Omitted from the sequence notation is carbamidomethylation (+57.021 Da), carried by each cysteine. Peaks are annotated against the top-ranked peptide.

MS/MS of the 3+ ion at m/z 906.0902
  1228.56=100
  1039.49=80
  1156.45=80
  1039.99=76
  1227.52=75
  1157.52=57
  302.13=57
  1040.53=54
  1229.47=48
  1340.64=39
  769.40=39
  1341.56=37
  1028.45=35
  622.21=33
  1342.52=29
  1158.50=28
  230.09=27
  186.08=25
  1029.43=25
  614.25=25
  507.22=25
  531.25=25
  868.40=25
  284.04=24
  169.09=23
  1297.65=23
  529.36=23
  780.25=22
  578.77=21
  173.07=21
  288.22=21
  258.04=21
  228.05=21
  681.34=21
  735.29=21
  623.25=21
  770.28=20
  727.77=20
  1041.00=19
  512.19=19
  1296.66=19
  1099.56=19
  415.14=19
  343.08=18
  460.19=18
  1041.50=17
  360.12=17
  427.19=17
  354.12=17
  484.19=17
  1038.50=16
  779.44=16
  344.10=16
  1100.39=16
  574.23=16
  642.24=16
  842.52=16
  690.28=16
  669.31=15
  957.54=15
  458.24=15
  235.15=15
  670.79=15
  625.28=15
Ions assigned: y2 +IR (288.22), y5 +GGE (531.25), y7 +TH (769.40), y8 +V (868.40), y9 +C (1028.45), y10 +A (1099.56), y11 +G (1156.45), y11^2 (578.77), y12 +A (1227.52), y13 +I (1340.64), y13^2 (670.79), y14^2 +I (727.77), y16^2 +DD (842.52), b2 +DG (173.07), b3 +E (302.13), b4 +L (415.14), b6 +NL (642.24), b3-18 (284.04), b5-17 (512.19), b6-17 (625.28), y12^2 or a6 (614.25), y7 13C (770.28), y9 13C (1029.43), y10 13C (1100.39), y11 13C (1157.52), y13 13C (1341.56)
Candidate sequences:
#1 DGELNLDFEDDIIAGACVTHGGEIR: 99%
PTMs: only the fixed ones; Formula: C114H178N32O43S; Theoretical neutral mass: 2715.2446 Da; Error: +1.5 ppm; Matched intensity: 43%; Cleavages seen: 15 of 24; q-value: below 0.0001; Observed mass: 2715.249 Da

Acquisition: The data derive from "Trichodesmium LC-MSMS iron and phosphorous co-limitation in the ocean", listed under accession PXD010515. Sampled organism(s): Trichodesmium erythraeum IMS101. Recorded for this sample: strain: IMS101. The digesting enzyme was trypsin. Mass spectrometer used: Orbitrap Fusion. Expect fragment mass errors of up to 0.5 m/z.